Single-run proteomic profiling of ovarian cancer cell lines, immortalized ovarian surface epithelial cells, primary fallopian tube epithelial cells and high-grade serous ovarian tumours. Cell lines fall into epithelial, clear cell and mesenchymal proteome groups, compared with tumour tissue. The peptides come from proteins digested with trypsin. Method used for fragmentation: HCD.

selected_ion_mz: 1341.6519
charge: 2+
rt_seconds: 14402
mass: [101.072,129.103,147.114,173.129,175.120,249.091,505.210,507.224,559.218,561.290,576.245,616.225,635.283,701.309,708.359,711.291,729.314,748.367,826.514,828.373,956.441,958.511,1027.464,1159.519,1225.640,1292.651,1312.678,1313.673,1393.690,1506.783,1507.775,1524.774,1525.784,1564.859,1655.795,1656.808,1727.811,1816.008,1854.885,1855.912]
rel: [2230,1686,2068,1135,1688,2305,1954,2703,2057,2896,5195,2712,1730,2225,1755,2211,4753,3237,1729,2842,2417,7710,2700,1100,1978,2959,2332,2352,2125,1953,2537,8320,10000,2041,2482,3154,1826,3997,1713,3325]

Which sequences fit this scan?
AADDGEGIVGAAMPDSGPLPLLQDMNK
Posterior probability: 99%

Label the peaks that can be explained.
- 147.114: y1
- 507.224: y4
- 635.283: y5
- 748.367: y6
- 958.511: y8
- 1225.640: y11
- 1312.678: y12
- 1524.774: y14
- 1655.795: y15
- 1854.885: y18
- 616.225: b7
- 729.314: b8
- 828.373: b9
- 956.441: b11
- 1027.464: b12
- 129.103: y1-18
- 1506.783: y14-18
- 1507.775: y14-17
- 711.291: b8-18
- 701.309: a8
- 101.072: immonium Q
- 1313.673: y12 13C
- 1525.784: y14 13C
- 1656.808: y15 13C

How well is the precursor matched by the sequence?
The error is +8.0 ppm, given a calculated m/z of 1341.6411.

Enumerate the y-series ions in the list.
y1, y4, y5, y6, y8, y11, y12, y14, y15 and y18.